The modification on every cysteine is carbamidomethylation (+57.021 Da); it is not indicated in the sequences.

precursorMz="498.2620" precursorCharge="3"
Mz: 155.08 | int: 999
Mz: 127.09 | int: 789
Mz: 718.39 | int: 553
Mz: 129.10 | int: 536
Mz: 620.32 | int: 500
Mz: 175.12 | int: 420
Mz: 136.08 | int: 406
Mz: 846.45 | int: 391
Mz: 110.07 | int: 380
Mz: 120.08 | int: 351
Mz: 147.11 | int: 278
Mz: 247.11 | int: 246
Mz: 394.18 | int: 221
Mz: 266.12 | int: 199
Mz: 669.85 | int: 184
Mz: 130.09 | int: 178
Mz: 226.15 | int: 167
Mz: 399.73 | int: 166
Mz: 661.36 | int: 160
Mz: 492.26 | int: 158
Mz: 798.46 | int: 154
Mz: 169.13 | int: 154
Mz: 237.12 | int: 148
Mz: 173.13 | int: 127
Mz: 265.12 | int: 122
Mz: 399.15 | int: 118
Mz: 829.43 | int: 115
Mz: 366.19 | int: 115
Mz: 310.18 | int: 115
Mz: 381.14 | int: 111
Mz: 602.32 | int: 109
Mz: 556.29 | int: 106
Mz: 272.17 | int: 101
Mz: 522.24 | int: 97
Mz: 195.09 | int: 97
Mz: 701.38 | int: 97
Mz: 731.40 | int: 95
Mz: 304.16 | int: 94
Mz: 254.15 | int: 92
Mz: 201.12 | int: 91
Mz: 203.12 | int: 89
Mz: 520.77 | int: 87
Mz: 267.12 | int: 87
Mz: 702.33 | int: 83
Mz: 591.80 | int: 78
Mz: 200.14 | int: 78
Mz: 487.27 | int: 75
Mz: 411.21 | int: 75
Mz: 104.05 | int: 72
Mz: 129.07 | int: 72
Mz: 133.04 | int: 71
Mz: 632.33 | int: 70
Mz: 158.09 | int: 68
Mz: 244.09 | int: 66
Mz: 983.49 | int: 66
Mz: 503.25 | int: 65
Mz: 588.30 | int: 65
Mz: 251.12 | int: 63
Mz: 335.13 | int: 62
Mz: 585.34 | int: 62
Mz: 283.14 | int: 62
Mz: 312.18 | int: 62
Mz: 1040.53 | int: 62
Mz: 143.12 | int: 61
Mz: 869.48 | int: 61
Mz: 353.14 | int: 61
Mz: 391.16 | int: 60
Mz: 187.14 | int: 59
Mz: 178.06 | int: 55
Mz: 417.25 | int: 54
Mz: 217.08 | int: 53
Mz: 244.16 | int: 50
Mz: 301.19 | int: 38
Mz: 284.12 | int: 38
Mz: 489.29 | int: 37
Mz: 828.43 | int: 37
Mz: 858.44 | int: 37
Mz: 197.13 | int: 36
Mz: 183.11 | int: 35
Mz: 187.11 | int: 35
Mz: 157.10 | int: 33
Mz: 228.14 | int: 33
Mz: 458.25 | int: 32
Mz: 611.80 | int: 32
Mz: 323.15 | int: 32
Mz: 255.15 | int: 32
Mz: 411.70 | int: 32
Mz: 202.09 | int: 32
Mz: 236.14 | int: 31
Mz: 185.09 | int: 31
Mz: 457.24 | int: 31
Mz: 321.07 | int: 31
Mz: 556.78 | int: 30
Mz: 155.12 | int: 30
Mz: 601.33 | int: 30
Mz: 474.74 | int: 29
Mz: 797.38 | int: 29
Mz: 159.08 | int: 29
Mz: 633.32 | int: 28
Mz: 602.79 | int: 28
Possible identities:
* GPVGAAGHQGPFLER	99%
PTMs: none
Chemical formula: C66H101N21O19
Calculated monoisotopic mass: 1491.7583 Da
Error: +4.0 ppm
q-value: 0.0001
Order not fixed by the main ion series: G1-P2, P11-F12
Ion assignments:
| m/z | ion |
|---|---|
| 110.07 | Imm-H |
| 120.08 | Imm-F |
| 127.09 | a2 |
| 129.07 | GA internal |
| 129.10 | VG-CO internal |
| 155.08 | b2 |
| 157.10 | VG internal |
| 158.09 | y1-NH3 |
| 169.13 | PV-CO internal |
| 175.12 | y1 |
| 195.09 | GH internal |
| 197.13 | PV internal |
| 226.15 | a3 |
| 228.14 | VGA internal |
| 236.14 | b3-H2O |
| 254.15 | b3 |
| 266.12 | HQ internal |
| 304.16 | y2 |
| 323.15 | GHQ internal |
| 394.18 | AGHQ internal |
| 417.25 | y3 |
| 492.26 | y8^2+ |
| 520.77 | y9^2+ |
| 556.29 | y10^2+ |
| 591.80 | y11^2+ |
| 611.80 | y12-NH3^2+ |
| 620.32 | y12^2+ |
| 661.36 | y5 |
| 669.85 | y13^2+ |
| 718.39 | y6 |
| 828.43 | y7-H2O |
| 829.43 | y7-NH3 |
| 846.45 | y7 |
| 983.49 | y8 |
| 1040.53 | y9 |

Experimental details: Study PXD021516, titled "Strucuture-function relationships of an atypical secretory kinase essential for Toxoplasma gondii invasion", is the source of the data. Sample: Toxoplasma gondii GT1. Protein cleavage by trypsin. Data were collected on Q Exactive Plus.